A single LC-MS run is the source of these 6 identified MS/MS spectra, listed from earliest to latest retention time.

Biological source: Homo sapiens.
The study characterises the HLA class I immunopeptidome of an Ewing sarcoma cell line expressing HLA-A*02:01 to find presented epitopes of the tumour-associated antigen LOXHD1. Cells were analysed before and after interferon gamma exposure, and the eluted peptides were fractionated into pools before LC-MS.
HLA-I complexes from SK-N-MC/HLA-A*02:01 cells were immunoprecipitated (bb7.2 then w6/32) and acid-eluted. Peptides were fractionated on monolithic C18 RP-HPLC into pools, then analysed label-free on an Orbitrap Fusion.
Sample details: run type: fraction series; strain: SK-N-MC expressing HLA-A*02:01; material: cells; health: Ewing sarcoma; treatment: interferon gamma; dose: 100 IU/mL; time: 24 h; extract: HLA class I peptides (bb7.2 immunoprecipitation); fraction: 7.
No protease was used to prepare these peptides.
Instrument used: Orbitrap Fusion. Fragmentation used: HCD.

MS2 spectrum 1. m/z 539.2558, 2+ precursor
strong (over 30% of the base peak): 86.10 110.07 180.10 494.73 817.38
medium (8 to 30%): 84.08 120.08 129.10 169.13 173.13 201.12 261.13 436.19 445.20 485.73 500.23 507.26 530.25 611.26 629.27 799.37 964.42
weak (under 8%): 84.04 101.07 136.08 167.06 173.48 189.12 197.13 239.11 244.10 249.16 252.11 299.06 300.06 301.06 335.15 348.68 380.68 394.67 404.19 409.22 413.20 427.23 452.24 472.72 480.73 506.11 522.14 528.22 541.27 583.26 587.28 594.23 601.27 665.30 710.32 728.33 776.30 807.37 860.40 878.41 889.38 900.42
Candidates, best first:
1) IM(ox)FENHTVA, probability 0.99
Peaks accounted for:
y2	189.12
y4	427.23
y5	541.27
y7	817.38
y8	964.42
b2	261.13
b6 2+	394.67
b7	889.38
b7 2+	445.20
b8 2+	494.73
y4-H2O	409.22
y7-H2O	799.37
y8-CH4SO	900.42
b2-CH4SO	197.13
b5-CH4SO	587.28
b7-H2O 2+	436.19
b8-H2O 2+	485.73
p-CH4SO 2+	507.26
p-H2O 2+	530.25
int. TV-CO	173.13
int. TV	201.12
int. HT	239.11
int. NH	252.11
int. FENH	528.22
immonium E-H2O	84.04
immonium L/I	86.10
immonium H	110.07
immonium F	120.08

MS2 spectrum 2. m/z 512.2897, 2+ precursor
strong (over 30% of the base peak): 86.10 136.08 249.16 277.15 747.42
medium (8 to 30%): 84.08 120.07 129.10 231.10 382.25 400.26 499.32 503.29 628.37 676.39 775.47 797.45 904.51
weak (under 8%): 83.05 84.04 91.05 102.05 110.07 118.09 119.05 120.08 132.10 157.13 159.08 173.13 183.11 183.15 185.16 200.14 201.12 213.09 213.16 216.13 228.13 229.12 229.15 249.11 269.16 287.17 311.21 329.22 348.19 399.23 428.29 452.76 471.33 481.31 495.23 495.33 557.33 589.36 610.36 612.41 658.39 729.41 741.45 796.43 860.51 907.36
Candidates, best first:
1) YLASKLVET, probability 0.99
Peaks accounted for:
y1	120.07
y2	249.11
y5	589.36
y7	747.42
y8	860.51
b2	277.15
b3	348.19
b7	775.47
b8	904.51
b8 2+	452.76
y1-H2O	102.05
y2-H2O	231.10
y7-H2O	729.41
b6-H2O	658.39
a2	249.16
p-H2O 2+	503.29
int. AS	159.08
int. LV-CO	185.16
int. VE-CO	201.12
int. LV	213.16
int. SK	216.13
int. VE	229.12
int. ASK-H2O	269.16
int. ASK	287.17
int. SKL-H2O	311.21
int. SKL	329.22
int. LASK	400.26
int. SKLV	428.29
immonium E-H2O	84.04
immonium K-NH3	84.08
immonium L/I	86.10
immonium Y	136.08

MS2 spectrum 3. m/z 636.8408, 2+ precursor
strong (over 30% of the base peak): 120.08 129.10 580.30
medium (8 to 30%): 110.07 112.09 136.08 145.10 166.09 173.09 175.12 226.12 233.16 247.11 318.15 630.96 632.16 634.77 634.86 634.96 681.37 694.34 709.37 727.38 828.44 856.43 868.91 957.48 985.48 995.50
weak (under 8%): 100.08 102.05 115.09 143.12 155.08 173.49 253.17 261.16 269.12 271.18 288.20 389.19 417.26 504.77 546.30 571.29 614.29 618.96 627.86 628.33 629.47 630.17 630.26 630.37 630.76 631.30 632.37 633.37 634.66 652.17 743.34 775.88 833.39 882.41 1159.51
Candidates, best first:
1) FLREYFERL, probability 0.99
Peaks accounted for:
y2	288.20
y5	727.38
b2	261.16
b3	417.26
b4	546.30
b5	709.37
b7	985.48
b8 2+	571.29
y2-NH3	271.18
y7-NH3	995.50
a2	233.16
a5	681.37
a7	957.48
p-NH3 2+	628.33
immonium E	102.05
immonium R-NH3	112.09
immonium F	120.08
immonium Y	136.08

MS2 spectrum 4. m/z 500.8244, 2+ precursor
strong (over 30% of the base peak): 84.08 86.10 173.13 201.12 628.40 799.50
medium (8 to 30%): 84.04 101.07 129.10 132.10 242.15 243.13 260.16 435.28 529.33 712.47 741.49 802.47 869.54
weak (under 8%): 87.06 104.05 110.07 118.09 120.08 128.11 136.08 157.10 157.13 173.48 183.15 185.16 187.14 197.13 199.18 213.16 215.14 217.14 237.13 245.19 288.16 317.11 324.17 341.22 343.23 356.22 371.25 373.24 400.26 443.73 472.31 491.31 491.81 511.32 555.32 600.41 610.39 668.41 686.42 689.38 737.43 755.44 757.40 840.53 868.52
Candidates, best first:
1) KTISVVLQL, probability 0.99
Peaks accounted for:
y1	132.10
y2	260.16
y3	373.24
y4	472.31
b3	343.23
b5	529.33
b6	628.40
b7	741.49
b7 2+	371.25
b8	869.54
b8 2+	435.28
y2-H2O	242.15
y2-NH3	243.13
y3-NH3	356.22
b5-H2O	511.32
b6-H2O	610.39
a6	600.41
int. VLQ	341.22
immonium Q-NH3	84.04
immonium K-NH3	84.08
immonium L/I	86.10
immonium Q	101.07
Likely interfering peptide: SISPRLTLL (2+), giving b2 201.12, y2 245.19, b3 288.16, y6 712.47, b7 755.44, y7 799.50, b8 868.52

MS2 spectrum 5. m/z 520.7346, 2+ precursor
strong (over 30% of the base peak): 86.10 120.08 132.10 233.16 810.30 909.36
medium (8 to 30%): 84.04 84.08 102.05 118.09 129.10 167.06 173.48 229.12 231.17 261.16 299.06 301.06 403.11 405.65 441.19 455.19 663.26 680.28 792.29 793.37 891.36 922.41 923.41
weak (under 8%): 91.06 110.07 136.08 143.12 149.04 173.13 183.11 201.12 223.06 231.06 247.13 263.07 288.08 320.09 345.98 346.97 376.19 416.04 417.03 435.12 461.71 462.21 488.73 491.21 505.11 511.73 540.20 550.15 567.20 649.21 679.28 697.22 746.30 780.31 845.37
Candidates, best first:
1) FLDDGDM(ox)VL, probability 0.99
Peaks accounted for:
y1	132.10
y2	231.17
y7	780.31
b2	261.16
b3	376.19
b4	491.21
b6	663.26
b7	810.30
b8	909.36
b7-CH4SO	746.30
b7-H2O	792.29
b8-CH4SO	845.37
b8-H2O	891.36
a2	233.16
p-CH4SO 2+	488.73
p-H2O 2+	511.73
int. LD-CO	201.12
int. LD	229.12
int. DD	231.06
int. DM(ox)	263.07
int. DDG	288.08
int. GDM(ox)	320.09
int. DDGD	403.11
int. DGDM(ox)	435.12
immonium L/I	86.10
immonium F	120.08

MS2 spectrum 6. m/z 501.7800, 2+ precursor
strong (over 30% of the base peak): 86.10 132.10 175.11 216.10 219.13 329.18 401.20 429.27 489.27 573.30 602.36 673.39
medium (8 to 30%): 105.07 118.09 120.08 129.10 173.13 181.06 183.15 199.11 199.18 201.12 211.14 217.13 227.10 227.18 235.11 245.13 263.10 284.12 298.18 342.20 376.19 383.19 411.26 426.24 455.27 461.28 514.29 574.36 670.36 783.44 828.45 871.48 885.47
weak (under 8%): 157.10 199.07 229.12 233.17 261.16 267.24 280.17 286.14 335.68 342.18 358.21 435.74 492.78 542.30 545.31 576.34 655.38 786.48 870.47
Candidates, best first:
1) LLDFLPEGV, probability 0.99
Peaks accounted for:
y1	118.09
y2	175.11
y4	401.20
y5	514.29
b2	227.18
b3	342.20
b4	489.27
b5	602.36
b7	828.45
b8	885.47
y2-H2O	157.10
y3-H2O	286.14
y4-H2O	383.19
a2	199.18
a4	461.28
a5	574.36
int. PEG	284.12
int. FLP	358.21
int. LDF	376.19
immonium L/I	86.10
immonium F	120.08
Likely interfering peptide: SQIPFPLSL (2+), giving y1 132.10, b2 216.10, y2 219.13, b3 329.18, b4 426.24, y4 429.27, b5 573.30, y5 576.34, b6 670.36, y6 673.39, b7 783.44, y7 786.48, b8 870.47